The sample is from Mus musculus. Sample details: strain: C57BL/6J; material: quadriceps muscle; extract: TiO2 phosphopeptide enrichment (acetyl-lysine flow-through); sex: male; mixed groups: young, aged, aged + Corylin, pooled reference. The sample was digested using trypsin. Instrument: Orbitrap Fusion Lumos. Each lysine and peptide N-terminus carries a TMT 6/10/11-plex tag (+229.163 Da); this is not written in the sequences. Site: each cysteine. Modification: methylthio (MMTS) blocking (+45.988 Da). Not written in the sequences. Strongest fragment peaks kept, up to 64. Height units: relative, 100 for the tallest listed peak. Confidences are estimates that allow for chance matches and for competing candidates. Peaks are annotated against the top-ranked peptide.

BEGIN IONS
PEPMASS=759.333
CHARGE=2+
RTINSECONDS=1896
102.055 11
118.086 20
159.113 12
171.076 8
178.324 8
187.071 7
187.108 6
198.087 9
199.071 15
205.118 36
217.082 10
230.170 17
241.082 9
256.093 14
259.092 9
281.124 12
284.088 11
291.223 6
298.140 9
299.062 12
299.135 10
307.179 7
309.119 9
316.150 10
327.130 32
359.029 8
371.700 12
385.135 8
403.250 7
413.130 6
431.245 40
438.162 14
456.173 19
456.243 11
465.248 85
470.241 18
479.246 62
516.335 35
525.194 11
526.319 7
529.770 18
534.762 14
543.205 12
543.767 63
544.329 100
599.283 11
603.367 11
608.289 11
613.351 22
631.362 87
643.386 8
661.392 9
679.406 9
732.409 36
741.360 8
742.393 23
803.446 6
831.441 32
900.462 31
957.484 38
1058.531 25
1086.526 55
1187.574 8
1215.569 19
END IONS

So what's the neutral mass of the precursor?
A neutral mass of 1516.651 Da follows from (m/z − 1.00728) × 2.

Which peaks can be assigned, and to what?
- 118.086: y1 +V
- 205.118: y2 +S
- 431.245: b3 +GGS
- 544.329: b4 +I
- 631.362: b5 +S
- 831.441: b7 +EA
- 187.108: y2-18
- 316.150: y3-18
- 526.319: b4-18
- 613.351: b5-18
- 742.393: b6-18
- 900.462: b8-98
- 957.484: b9-98
- 1086.526: b10-98
- 1215.569: b11-98
- 403.250: a3
- 516.335: a4
- 603.367: a5
- 803.446: a7
- 187.071: GE internal
- 199.071: SE-18 internal
- 217.082: SE internal
- 241.082: EE-18 internal
- 259.092: EE internal
- 102.055: immonium E
- 230.170: tag ion

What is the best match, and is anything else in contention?
GGSISEAS[+79.9663]GEESV
Reliability: 0.99

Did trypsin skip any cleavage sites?
It has none.

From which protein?
Junctional sarcoplasmic reticulum protein 1 (Jsrp1, Q3MI48), residues 221 to 233.

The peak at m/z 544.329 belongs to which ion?
m/z: 544.329 | Ion: b4 | Description: the first 4 residues (GGSI), charge 1+